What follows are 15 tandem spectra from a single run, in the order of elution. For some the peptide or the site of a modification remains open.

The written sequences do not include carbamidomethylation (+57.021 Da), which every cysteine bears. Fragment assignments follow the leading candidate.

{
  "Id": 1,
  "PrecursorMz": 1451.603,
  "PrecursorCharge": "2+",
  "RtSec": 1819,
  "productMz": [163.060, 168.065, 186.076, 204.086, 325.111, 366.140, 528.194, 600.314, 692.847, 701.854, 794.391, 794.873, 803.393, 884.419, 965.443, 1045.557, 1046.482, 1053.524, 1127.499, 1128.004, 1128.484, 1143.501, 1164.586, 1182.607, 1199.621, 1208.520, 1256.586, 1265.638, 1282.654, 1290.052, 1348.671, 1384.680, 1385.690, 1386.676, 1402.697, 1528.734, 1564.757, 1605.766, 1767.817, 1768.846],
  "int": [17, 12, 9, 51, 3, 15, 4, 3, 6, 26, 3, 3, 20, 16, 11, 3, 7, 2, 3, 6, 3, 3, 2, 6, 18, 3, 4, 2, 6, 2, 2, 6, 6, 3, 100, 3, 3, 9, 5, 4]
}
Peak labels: -
Putative IDs: unassigned

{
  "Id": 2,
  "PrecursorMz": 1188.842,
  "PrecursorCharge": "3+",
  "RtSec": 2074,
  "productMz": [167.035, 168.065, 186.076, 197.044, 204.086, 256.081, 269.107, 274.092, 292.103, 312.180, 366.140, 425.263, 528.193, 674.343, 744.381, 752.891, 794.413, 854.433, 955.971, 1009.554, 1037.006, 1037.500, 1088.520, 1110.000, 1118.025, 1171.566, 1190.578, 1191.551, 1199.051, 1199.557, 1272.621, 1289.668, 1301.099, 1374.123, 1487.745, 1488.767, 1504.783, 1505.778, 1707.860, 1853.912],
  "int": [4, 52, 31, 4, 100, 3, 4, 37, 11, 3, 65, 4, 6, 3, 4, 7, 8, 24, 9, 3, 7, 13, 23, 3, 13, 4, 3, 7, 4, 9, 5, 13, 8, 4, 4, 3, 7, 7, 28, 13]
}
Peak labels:
oxonium HexNAc-2H2O	168.065
oxonium HexNAc-H2O	186.076
oxonium HexNAc	204.086
b2+	269.107
oxonium NeuAc-H2O	274.092
oxonium NeuAc	292.103
y2+	312.180
oxonium HexHexNAc	366.140
y3+	425.263
oxonium Hex2HexNAc	528.193
Y0++	752.891
Y1++	854.433
Y2++	955.971
y9+	1009.554
Y3++	1037.006
Y3++ M+1	1037.500
Y4++	1118.025
Y5++	1199.051
Y5++ M+1	1199.557
Y0+	1504.783
Y0+ M+1	1505.778
Y1+	1707.860
Y1+Fuc+	1853.912
Putative IDs:
1. MHLN[+2059.7349]GSNVQVLHR	90%

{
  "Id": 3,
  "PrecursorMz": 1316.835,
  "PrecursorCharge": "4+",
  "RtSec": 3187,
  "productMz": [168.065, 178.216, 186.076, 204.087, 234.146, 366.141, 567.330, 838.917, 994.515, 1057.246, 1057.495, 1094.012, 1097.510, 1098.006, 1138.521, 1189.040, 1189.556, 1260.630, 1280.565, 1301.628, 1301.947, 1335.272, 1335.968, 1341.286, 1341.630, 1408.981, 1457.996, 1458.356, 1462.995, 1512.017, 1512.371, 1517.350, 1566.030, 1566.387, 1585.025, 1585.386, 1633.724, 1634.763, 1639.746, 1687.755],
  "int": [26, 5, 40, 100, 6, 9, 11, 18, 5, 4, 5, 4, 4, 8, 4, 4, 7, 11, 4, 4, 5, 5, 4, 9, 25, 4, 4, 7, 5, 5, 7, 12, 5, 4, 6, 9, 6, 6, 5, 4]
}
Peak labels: -
Putative IDs: none found

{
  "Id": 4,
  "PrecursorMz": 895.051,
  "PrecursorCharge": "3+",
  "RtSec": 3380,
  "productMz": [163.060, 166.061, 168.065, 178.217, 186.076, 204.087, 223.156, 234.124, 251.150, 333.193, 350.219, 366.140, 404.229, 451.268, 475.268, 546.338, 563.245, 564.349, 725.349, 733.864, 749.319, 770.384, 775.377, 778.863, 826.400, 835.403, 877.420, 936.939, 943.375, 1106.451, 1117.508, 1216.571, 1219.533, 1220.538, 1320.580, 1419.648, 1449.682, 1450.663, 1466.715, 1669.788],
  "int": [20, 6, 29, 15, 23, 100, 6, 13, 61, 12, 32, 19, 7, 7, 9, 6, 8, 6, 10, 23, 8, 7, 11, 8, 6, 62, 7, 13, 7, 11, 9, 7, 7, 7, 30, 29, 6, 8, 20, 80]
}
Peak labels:
oxonium HexNAc-2H2O	168.065
oxonium HexNAc-H2O	186.076
oxonium HexNAc	204.087
a2+	223.156
b2+	251.150
b3+	350.219
oxonium HexHexNAc	366.140
b4+	451.268
b5-H2O+	546.338
b5+	564.349
Y0++	733.864
Y1++	835.403
Y2++	936.939
y9+	1117.508
y10+	1216.571
Y0+	1466.715
Y1+	1669.788
Putative IDs:
1. LHVTLYN[+1216.4229]CSFGR	90%

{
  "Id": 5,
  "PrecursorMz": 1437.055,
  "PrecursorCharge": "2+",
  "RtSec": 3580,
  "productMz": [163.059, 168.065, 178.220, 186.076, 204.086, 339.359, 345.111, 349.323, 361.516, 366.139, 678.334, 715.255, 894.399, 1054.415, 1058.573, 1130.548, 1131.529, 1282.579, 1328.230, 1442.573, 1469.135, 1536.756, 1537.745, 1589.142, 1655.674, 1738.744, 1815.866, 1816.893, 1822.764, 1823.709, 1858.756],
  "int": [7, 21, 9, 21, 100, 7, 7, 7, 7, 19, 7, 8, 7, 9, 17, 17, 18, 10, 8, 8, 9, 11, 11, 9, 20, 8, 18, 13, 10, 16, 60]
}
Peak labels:
oxonium HexNAc-2H2O	168.065
oxonium HexNAc-H2O	186.076
oxonium HexNAc	204.086
oxonium HexHexNAc	366.139
y6+	678.334
y8+	894.399
y9+	1054.415
y12+	1442.573
Y0+	1655.674
Y1+	1858.756
Putative IDs:
1. N[+1216.4229]VCDICTDDLMGSR isolated at M+1	90%

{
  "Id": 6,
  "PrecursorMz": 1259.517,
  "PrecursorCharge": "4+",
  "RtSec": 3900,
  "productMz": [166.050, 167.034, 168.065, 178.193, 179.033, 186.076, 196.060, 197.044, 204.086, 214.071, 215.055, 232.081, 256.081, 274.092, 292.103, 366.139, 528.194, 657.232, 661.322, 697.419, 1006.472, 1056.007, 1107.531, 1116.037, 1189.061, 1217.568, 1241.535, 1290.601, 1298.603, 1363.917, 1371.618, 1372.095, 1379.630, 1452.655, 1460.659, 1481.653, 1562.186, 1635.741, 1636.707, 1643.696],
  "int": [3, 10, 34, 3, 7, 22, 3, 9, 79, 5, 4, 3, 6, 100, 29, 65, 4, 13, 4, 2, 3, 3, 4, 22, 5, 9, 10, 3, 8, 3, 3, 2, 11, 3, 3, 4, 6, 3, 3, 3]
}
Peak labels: -
Putative IDs: not identified

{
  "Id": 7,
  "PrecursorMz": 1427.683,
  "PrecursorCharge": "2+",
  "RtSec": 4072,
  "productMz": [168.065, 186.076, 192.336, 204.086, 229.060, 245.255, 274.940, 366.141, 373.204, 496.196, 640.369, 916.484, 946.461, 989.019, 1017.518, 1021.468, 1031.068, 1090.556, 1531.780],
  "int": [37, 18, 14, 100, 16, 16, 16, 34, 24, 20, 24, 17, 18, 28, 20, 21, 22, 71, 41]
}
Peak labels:
oxonium HexNAc-2H2O	168.065
oxonium HexNAc-H2O	186.076
oxonium HexNAc	204.086
oxonium HexHexNAc	366.141
y3+	373.204
y6+	640.369
y8+	916.484
Y0++	989.019
y9+	1017.518
Y1++	1090.556
Putative IDs:
1. ALAYGEKNLTFEGPLPEK, glycosylated (about 876 Da of glycan, composition uncertain), taking the precursor as the M+1 isotope peak	90%

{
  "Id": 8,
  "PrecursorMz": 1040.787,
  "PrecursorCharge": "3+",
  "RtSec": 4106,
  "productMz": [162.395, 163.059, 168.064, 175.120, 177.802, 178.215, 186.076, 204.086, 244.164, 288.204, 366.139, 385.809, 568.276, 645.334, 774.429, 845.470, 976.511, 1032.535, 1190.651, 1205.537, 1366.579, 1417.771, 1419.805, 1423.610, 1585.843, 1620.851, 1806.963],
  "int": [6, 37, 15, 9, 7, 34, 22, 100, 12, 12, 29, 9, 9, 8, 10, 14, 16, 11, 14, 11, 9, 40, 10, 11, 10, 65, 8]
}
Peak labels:
oxonium HexNAc-2H2O	168.064
oxonium HexNAc-H2O	186.076
oxonium HexNAc	204.086
y2+	244.164
oxonium HexHexNAc	366.139
y7+	774.429
y8+	845.470
y9+	976.511
y11+	1190.651
Y0+	1417.771
Y1+	1620.851
Putative IDs:
1. N[+1702.5813]LTLMATTSQLPK	90%

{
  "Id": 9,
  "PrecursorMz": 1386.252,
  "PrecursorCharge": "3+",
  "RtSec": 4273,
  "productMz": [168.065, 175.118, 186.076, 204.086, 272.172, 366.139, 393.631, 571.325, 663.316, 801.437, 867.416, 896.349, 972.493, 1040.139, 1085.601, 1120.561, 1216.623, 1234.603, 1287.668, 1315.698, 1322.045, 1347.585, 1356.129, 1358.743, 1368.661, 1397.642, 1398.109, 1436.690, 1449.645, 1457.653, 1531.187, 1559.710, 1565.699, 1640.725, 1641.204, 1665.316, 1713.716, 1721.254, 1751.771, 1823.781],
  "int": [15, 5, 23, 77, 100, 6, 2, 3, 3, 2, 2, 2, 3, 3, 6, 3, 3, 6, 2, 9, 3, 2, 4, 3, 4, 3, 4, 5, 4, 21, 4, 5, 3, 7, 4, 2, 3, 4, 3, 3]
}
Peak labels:
oxonium HexNAc-2H2O	168.065
y1+	175.118
oxonium HexNAc-H2O	186.076
oxonium HexNAc	204.086
y2+	272.172
oxonium HexHexNAc	366.139
y5+	571.325
y11+	1234.603
Y0++	1356.129
y13+	1436.690
Y1++	1457.653
y14+	1565.699
Y4++	1721.254
y15+	1751.771
Putative IDs:
1. HNNDTQHIWESDSNEFSVIADPR, glycosylated (about 1445 Da of glycan, composition uncertain), taking the precursor as the M+1 isotope peak	90%

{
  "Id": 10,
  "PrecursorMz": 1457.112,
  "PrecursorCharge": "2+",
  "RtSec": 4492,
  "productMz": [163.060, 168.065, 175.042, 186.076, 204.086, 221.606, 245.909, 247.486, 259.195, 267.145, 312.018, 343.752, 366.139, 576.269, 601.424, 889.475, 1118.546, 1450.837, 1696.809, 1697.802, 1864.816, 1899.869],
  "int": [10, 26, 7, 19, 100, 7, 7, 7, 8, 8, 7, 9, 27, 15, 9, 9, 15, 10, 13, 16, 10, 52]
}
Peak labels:
oxonium HexNAc-2H2O	168.065
oxonium HexNAc-H2O	186.076
oxonium HexNAc	204.086
oxonium HexHexNAc	366.139
y5+	576.269
y8+	889.475
y10+	1118.546
Y0+	1696.809
Y0+ M+1	1697.802
Y1+	1899.869
Putative IDs:
1. N[+1216.4229]MSFVNDLTVTQDGR	90%

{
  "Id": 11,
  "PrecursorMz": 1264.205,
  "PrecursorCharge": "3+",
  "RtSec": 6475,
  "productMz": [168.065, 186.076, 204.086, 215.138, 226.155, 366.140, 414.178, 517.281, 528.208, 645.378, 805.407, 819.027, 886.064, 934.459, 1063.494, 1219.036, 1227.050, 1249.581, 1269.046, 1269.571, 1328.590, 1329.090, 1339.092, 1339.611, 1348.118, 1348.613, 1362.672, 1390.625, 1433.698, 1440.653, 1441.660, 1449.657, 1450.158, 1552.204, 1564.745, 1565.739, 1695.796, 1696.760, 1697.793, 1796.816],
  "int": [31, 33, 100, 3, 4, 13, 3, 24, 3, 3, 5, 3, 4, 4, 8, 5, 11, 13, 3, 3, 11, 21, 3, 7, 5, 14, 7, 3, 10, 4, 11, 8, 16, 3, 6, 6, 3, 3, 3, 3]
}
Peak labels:
oxonium HexNAc-2H2O	168.065
oxonium HexNAc-H2O	186.076
oxonium HexNAc	204.086
a2+	215.138
internal-KP	226.155
oxonium HexHexNAc	366.140
y4+	517.281
y5+	645.378
y6+	805.407
y7+	934.459
y8+	1063.494
y20++	1227.050
y9+	1249.581
Y0++	1348.118
Y0++ M+1	1348.613
y10+	1362.672
y11+	1433.698
Y1++	1449.657
Y1++ M+1	1450.158
y12+	1564.745
y12+ M+1	1565.739
y13+	1695.796
y14+	1796.816
Putative IDs:
1. ELPGVCN[+1095.3966]ETMMALWEECKPCLK	90%

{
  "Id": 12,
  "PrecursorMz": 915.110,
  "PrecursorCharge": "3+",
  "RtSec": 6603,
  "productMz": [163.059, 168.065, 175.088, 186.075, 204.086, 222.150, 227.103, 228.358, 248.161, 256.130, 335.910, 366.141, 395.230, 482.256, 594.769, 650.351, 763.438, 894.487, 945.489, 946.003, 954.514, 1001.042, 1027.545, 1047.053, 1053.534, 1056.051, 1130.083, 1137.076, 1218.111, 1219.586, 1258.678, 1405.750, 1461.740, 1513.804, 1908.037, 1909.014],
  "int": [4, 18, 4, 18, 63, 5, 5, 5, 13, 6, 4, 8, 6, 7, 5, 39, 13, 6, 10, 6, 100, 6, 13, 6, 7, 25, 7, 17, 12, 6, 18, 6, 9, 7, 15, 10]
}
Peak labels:
oxonium HexNAc-2H2O	168.065
oxonium HexNAc-H2O	186.075
oxonium HexNAc	204.086
y2+	248.161
internal-PAS	256.130
oxonium HexHexNAc	366.141
y3+	395.230
y4+	482.256
y6+	650.351
y7+	763.438
Y1++	954.514
Y1+Fuc++	1027.545
Y2++	1056.051
Y3++	1137.076
Y4++	1218.111
Y1+	1908.037
Putative IDs:
1. ARLN[+1038.3751]WTSLLPASFTK	90%

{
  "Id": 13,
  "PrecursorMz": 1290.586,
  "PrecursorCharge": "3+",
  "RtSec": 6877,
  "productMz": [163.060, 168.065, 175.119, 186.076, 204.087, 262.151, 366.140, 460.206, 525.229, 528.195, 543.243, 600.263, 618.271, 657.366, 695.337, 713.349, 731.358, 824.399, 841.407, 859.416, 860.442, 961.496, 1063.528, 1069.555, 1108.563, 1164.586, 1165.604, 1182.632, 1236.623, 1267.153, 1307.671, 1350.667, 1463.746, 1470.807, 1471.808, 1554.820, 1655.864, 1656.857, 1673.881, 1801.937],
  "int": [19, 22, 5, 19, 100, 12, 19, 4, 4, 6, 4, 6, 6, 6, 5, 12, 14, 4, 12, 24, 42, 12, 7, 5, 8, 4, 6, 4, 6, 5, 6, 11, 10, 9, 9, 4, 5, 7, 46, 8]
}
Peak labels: -
Putative IDs: unassigned

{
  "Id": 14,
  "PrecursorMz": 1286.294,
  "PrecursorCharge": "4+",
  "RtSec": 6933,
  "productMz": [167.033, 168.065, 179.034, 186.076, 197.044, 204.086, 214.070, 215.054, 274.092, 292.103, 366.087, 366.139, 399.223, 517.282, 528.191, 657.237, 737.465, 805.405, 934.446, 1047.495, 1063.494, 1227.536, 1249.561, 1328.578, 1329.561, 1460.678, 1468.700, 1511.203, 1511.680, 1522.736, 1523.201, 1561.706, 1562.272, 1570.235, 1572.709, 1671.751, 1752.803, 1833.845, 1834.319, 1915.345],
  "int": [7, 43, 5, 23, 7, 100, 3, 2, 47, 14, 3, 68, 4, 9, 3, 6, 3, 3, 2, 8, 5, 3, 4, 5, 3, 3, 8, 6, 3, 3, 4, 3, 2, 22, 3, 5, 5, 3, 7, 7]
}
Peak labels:
oxonium HexNAc-2H2O	168.065
oxonium HexNAc-H2O	186.076
oxonium HexNAc	204.086
oxonium NeuAc-H2O	274.092
oxonium NeuAc	292.103
oxonium HexHexNAc	366.139
y4+	517.282
oxonium Hex2HexNAc	528.191
oxonium HexHexNAcNeuAc	657.237
b7+	737.465
y6+	805.405
y7+	934.446
y8+	1063.494
y9+	1249.561
Y0++	1468.700
Y1++	1570.235
Y2++	1671.751
Y3++	1752.803
Y4++	1833.845
Putative IDs:
1. LKELPGVCN[+2204.7724]ETMMALWEECKPCLK isolated at M+1	90%

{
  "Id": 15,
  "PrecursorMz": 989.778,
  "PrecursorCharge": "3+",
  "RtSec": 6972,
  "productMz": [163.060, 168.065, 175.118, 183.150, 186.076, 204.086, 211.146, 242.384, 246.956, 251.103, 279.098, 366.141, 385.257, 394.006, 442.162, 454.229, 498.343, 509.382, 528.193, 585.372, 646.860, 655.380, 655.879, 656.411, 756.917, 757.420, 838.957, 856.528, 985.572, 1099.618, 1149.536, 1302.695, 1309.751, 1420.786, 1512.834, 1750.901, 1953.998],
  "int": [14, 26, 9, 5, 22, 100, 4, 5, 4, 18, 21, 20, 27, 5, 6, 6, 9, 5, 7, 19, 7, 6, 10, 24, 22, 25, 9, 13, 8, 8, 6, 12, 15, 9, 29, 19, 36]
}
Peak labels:
oxonium HexNAc-2H2O	168.065
y1+	175.118
internal-PI-CO	183.150
oxonium HexNAc-H2O	186.076
oxonium HexNAc	204.086
internal-PI	211.146
a2+	251.103
b2+	279.098
oxonium HexHexNAc	366.141
y3+	385.257
b3+	442.162
internal-PINE	454.229
y4+	498.343
oxonium Hex2HexNAc	528.193
y5+	585.372
y12-NH3++	646.860
y12++	655.380
y6+	656.411
y8+	856.528
y9+	985.572
y10+	1099.618
y12+	1309.751
Y0+	1750.901
Y1+	1953.998
Putative IDs:
1. DYYPIN[+1216.4229]ESLASLPLR	90%

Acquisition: The sample was taken from Homo sapiens. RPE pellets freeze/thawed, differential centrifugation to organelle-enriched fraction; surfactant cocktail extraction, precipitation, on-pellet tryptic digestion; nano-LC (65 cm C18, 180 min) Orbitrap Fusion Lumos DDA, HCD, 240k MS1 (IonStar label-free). Sample conditions: material: retinal pigment epithelium, organelle-enriched fraction; clinical group: early AMD (Minnesota Grading System stage 2). Cleaved with trypsin. Data were collected on Orbitrap Fusion Lumos.